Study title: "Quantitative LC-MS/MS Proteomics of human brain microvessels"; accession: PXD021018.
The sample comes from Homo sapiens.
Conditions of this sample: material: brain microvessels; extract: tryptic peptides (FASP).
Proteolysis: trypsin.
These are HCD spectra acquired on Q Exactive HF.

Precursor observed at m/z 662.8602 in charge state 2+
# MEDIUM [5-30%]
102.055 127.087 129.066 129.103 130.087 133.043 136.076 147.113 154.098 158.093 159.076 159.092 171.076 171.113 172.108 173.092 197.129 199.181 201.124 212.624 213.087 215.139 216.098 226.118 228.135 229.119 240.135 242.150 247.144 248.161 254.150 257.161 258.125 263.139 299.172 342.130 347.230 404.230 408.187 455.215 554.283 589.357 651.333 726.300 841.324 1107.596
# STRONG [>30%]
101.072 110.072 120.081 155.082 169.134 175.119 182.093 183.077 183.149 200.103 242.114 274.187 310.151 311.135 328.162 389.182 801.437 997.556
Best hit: QAQPVPDELVTK
Match confidence: 0.99
Modifications: none; Molecular formula: C58H97N15O20; Calculated mass: 1323.7034 Da; Bonds covered: 7 of 11
Assigned peaks:
| m/z | ion |
|---|---|
| 101.07 | a1 |
| 102.06 | immonium E |
| 129.10 | y1-H2O |
| 130.09 | y1-NH3 |
| 147.11 | y1 |
| 172.11 | a2 |
| 182.09 | b2-H2O |
| 183.08 | b2-NH3 |
| 200.10 | b2 |
| 248.16 | y2 |
| 310.15 | b3-H2O |
| 311.14 | b3-NH3 |
| 328.16 | b3 |
| 342.13 | int(PDE) |
| 347.23 | y3 |
| 408.19 | b4-NH3 |
| 455.22 | int(PDEL) |
| 554.28 | int(PDELV) |
| 589.36 | y5 |
| 651.33 | int(PVPDEL) |
| 801.44 | y7 |
| 997.56 | y9 |
| 1107.60 | y10-H2O |